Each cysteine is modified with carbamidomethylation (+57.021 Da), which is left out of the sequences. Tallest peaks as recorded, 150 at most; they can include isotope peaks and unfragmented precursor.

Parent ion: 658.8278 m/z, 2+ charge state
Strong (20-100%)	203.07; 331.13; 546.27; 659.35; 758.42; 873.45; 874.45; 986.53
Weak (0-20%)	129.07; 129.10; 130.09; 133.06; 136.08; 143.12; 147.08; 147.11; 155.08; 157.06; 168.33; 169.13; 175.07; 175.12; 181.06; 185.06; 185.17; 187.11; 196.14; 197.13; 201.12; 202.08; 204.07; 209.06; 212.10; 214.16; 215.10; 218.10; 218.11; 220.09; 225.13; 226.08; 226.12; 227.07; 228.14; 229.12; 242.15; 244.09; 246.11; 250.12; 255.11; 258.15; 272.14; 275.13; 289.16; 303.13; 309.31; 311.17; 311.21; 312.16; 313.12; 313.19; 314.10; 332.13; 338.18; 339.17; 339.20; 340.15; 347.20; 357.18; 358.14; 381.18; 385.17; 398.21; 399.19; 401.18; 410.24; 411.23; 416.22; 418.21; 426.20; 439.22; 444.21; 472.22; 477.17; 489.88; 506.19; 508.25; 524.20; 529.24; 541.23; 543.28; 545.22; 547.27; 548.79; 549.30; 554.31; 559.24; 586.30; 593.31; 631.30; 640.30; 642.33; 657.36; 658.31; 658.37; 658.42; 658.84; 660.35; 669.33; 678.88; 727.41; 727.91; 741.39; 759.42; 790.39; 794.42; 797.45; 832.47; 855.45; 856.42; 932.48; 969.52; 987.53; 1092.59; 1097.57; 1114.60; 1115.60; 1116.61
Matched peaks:
873.45: y(7)
986.53: y(8)
758.42: y(6)
331.13: b(3)
546.27: y(4)
874.45: y(7) 13C
203.07: b(2)
244.09: DQ internal
987.53: y(8) 13C
289.16: y(2)
418.21: y(3)
175.12: y(1)
759.42: y(6) 13C
175.07: a(2)
548.79: y(9)-H2O 2+
357.18: DQL internal
529.24: y(4)-NH3
242.15: QL internal
444.21: b(4)
1097.57: y(9)-NH3
313.12: b(3)-H2O
559.24: b(5)
1115.60: y(9) 13C
1114.60: y(9)
547.27: y(4) 13C
856.42: y(7)-NH3
549.30: y(9)-H2O 2+ 13C
642.33: y(5)-NH3
1116.61: y(9) 13C2
272.14: y(2)-NH3
541.23: b(5)-H2O
314.10: b(3)-NH3
332.13: b(3) 13C
215.10: DV internal
214.16: QL-CO internal
187.11: DV-CO internal
969.52: y(8)-NH3
303.13: a(3)
416.22: a(4)
201.12: LD-CO internal
229.12: LD internal
185.06: b(2)-H2O
741.39: y(6)-NH3
640.30: b(6)-H2O
426.20: b(4)-H2O
204.07: b(2) 13C
401.18: y(3)-NH3
Best match: SDQLDVIQENR, almost certain, 99%
PTMs: none
Formula: C53H89N17O22
Calculated monoisotopic mass: 1315.6368 Da
Matched intensity: 62%
Bond coverage: 8 of 10
Peptide ends: one end was not made by the enzyme

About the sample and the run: Digestion of the proteins employed trypsin. Acquisition: HCD on Orbitrap Exploris 480.